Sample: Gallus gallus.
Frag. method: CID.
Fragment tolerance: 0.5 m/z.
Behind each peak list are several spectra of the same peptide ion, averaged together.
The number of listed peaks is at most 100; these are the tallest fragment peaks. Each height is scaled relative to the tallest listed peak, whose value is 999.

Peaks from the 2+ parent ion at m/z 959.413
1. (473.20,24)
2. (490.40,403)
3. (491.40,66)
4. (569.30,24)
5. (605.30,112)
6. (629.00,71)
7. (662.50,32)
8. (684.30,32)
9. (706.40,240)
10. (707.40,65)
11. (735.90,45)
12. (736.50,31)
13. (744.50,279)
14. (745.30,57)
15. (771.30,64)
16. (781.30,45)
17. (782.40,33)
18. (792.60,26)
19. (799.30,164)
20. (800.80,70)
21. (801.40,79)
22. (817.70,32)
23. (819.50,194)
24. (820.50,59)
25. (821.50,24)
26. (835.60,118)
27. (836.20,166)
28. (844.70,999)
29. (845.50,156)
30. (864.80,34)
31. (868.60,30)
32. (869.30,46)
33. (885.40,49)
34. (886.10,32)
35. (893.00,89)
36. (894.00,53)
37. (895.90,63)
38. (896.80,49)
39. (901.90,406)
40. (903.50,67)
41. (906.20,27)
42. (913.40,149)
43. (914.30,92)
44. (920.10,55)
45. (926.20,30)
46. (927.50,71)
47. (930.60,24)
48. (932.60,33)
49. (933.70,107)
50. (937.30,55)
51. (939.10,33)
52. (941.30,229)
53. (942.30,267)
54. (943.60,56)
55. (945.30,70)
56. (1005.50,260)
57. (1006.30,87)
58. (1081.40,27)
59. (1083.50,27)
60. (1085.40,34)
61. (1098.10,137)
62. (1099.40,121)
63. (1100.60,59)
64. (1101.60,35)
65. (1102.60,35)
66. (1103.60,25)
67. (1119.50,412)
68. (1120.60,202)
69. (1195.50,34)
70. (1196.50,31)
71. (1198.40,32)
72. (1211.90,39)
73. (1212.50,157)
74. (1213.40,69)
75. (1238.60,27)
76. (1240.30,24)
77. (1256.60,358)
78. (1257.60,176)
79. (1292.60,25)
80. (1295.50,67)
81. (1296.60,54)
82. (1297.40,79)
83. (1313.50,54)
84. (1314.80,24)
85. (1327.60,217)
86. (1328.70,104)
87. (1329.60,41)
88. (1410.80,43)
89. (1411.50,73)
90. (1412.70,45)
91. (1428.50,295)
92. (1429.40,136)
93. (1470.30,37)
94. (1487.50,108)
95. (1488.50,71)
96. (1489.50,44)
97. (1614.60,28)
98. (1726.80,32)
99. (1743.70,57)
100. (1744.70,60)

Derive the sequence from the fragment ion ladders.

Neutral precursor mass: 1916.811 Da, from m/z 959.413 at charge 2+.

y-ion ladder, read starting at the C-terminus, from H2O plus a proton (19.018):
y ion 490.40: +471.38 = a stretch that the mass alone does not identify
y ion 605.30: +114.90 = D
y ion 706.40: +101.10 = T
y ion 819.50: +113.10 = L/I
y ion 1005.50: +186.00 = W
y ion 1119.50: +114.00 = N
y ion 1256.60: +137.10 = H
y ion 1327.60: +71.00 = A
The whole peptide (MH+) lies 590.22 above the last y ion, matching a stretch that the mass alone does not identify

b ladder from the N-terminus, baseline proton = 1.007:
b ion 799.30: +798.29 = a stretch that the mass alone does not identify
b ion 913.40: +114.10 = N
b ion 1099.40: +186.00 = W
b ion 1212.50: +113.10 = L/I
b ion 1313.50: +101.00 = T
b ion 1428.50: +115.00 = D
b ion 1614.60: +186.10 = W
b ion 1743.70: +129.10 = E
Subtract the last b ion from the whole peptide (MH+, less water): 156.11 = R

From these steps alone: {590.22}AHNWLTDWER. L stands for leucine or isoleucine, which have the same mass.

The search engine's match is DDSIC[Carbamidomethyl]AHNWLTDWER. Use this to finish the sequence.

590.22: DDSIC[Carbamidomethyl], 590.201 by calculation
Peptide mass: 1916.811 Da (calculated).

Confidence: 0.99
Assignments:
490.40 y3
605.30 y4
706.40 y5
819.50 y6
1005.50 y7
1119.50 y8
1256.60 y9
1327.60 y10
744.50 y11^2
844.70 y13^2
901.90 y14^2
799.30 b7
913.40 b8
1099.40 b9
1212.50 b10
1313.50 b11
1428.50 b12
1614.60 b13
1743.70 b14
473.20 y3-NH3
1102.60 y8-NH3
1238.60 y9-H2O
835.60 y13-H2O^2
893.00 y14-H2O^2
781.30 b7-H2O
1081.40 b9-H2O
1195.50 b10-NH3
1295.50 b11-H2O
1411.50 b12-NH3
771.30 a7
885.40 a8
491.40 y3 isotope
707.40 y5 isotope
820.50 y6 isotope
914.30 b8 isotope
1100.60 b9 isotope
1103.60 y8-NH3 isotope
1120.60 y8 isotope
1196.50 b10-NH3 isotope
1213.40 b10 isotope
1257.60 y9 isotope
1328.70 y10 isotope
1412.70 b12-NH3 isotope
1429.40 b12 isotope
1744.70 b14 isotope